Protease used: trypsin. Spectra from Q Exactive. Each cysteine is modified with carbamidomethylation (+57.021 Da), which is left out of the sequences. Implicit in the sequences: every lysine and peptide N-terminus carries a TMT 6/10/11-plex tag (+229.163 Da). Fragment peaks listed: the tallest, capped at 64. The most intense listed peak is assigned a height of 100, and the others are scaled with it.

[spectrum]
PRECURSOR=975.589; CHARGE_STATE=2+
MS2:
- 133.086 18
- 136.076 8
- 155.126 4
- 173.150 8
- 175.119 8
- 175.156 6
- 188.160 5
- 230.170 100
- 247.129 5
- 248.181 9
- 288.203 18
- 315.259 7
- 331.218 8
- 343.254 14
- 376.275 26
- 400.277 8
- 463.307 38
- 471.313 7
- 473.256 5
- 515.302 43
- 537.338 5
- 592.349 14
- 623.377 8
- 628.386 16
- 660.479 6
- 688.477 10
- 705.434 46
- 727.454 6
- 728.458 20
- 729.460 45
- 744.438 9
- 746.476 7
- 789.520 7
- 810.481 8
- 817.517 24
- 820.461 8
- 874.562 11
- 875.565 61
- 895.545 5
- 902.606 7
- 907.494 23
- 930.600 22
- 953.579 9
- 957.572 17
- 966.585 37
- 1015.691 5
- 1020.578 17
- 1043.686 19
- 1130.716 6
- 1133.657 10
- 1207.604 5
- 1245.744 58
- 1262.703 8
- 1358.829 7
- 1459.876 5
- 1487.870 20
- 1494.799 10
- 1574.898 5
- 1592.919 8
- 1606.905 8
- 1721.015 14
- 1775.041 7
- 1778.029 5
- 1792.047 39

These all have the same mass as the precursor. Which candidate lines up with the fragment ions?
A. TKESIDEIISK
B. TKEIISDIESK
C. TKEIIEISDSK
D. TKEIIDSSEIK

Candidate B. Matched b and y ions by option: 11 for A, 22 for B, 15 for C and 15 for D.

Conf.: secure
Fragment annotation: 230.170 = cleaved tag; 1245.744 = b7; 705.434 = y4; 463.307 = y2; 966.585 = p-H2O²⁺; 376.275 = y1; 817.517 = b3; 907.494 = y6; 930.600 = b4; 1487.870 = b9; 1043.686 = b5; 1020.578 = y7; 592.349 = y3; 1133.657 = y8; 688.477 = b2; 744.438 = b9²⁺; 810.481 = y10²⁺; 623.377 = b7²⁺; 820.461 = y5; 1262.703 = y9; 331.218 = b1; 789.520 = a3; 1358.829 = b8; 902.606 = a4; 1130.716 = b6; 660.479 = a2; 1574.898 = b10; 1459.876 = a9; 1015.691 = a5